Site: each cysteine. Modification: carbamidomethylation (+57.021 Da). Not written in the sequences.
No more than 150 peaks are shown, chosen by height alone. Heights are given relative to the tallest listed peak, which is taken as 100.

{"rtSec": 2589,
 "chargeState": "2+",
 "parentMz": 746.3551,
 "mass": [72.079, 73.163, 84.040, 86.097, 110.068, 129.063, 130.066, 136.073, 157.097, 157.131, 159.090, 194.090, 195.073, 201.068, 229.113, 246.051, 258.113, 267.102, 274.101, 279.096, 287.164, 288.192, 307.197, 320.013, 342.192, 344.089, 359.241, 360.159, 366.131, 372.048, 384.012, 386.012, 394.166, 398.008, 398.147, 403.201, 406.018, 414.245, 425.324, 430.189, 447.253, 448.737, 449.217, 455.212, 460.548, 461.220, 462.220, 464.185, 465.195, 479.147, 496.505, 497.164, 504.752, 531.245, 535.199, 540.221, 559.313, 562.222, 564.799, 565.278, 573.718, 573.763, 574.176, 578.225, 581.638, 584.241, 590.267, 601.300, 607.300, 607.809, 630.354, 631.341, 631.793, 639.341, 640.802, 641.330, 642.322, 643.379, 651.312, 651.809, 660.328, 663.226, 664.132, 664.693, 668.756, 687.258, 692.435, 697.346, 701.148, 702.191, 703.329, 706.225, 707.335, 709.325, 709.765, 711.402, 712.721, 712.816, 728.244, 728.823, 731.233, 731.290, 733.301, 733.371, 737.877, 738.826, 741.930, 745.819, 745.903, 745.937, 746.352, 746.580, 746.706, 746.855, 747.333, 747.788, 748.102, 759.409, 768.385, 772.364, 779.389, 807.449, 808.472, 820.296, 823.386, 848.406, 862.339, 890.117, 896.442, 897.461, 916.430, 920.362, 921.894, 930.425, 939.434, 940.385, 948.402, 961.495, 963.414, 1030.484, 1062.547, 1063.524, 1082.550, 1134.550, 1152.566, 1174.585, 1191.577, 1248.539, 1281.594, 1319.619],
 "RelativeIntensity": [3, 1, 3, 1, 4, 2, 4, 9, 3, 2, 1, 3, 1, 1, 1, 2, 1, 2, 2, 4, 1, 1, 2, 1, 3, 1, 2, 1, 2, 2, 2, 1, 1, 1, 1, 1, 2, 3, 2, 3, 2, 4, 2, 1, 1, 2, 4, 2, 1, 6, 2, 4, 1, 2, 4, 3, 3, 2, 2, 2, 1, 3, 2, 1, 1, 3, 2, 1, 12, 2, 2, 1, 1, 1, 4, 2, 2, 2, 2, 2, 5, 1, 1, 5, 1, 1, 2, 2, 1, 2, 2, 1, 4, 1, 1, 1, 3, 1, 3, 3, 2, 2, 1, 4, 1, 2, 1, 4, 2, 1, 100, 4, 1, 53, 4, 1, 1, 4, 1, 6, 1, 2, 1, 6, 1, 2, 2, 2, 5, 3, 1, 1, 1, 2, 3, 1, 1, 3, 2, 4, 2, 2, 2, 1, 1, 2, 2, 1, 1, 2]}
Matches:
#1 YDMSVHEAAELAR (90%)
Modifications: none
Monoisotopic mass: 1490.6824 Da
Protein match: Proteasome subunit beta (L484_005460, W9S0E7)
Residues: 200-212
Order not fixed by the main ion series: Y1-D2, A9-E10, L11-R13
Assigned peaks:
359.241  y3
559.313  y5
630.354  y6
759.409  y7
896.442  y8
448.737  y8++
1082.550  y10
607.300  y11++
279.096  b2
497.164  b4
733.301  b6
862.339  b7
578.225  b5-H2O
72.079  imm. V
86.097  imm. L/I
110.068  imm. H
136.073  imm. Y

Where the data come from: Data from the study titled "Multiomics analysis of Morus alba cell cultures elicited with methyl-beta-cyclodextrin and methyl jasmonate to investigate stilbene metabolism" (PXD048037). Sample species: Morus alba. Lyophilized cells washed, phenol protein extraction, methanol/ammonium acetate precipitation, trypsin digestion, C18 cleanup; Agilent 1290 UHPLC with AdvanceBio Peptide mapping column, 3-40% ACN gradient, 6550 iFunnel Q-TOF, Auto MS/MS top 20, label-free. Experimental condition: material: suspension culture cells; extract: total protein, phenol extraction, tryptic digest. Digestion enzyme: trypsin. The instrument was 6550 iFunnel Q-TOF LC/MS, and the fragmentation method was CID.